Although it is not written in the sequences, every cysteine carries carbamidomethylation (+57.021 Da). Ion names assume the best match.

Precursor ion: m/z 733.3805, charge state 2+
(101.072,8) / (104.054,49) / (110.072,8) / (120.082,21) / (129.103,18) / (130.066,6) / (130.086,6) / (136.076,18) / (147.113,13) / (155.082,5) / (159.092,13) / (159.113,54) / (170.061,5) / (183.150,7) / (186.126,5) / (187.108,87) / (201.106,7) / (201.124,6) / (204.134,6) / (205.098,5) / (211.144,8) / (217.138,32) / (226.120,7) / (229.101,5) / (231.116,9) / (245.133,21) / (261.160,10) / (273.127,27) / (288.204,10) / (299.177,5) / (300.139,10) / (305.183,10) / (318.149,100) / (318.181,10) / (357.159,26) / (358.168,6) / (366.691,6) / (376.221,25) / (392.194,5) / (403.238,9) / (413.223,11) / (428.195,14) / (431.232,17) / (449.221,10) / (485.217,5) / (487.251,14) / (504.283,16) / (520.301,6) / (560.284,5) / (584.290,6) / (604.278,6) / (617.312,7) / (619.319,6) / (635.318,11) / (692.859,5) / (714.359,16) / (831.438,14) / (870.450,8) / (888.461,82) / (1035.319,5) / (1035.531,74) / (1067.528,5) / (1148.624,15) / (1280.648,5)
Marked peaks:
y1 147.113
y3 305.183
y4 376.221
y5 504.283
y7²⁺ 366.691
y9 888.461
y10 1035.531
y11 1148.624
b2 187.108
b3 318.149
b4 431.232
b6 635.318
b8 831.438
y1-H2O 129.103
y1-NH3 130.086
y5-NH3 487.251
y7-H2O 714.359
y9-H2O 870.450
b3-H2O 300.139
b4-H2O 413.223
b5-H2O 560.284
b6-H2O 617.312
a2 159.113
a4 403.238
internal-PM-CO 201.106
internal-FG 205.098
internal-ML-CO 217.138
internal-PM 229.101
internal-VM 231.116
internal-ML 245.133
internal-LF 261.160
internal-LFG 318.181
internal-PMQ 357.159
internal-PMQA 428.195
internal-MLFG 449.221
internal-PMQAG 485.217
imm(Q) 101.072
imm(M) 104.054
imm(F) 120.082
Hits:
1. SVMLFGVPMQAGTK [99%]
Theoretical neutral mass: 1464.7469 Da
Error: -0.3 ppm
Source protein: Delta-aminolevulinic acid dehydratase (FUG_LOCUS35223, A0A2H3FJM3)
Position in protein: 131-144
Species: Gibberella zeae

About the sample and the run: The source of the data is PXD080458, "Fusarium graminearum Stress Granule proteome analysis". The biological material was derived from Fusarium graminearum. Conditions of this sample: extract: stress granule-enriched fraction. Proteins were cut into peptides with trypsin. Note that the instrument was Q Exactive.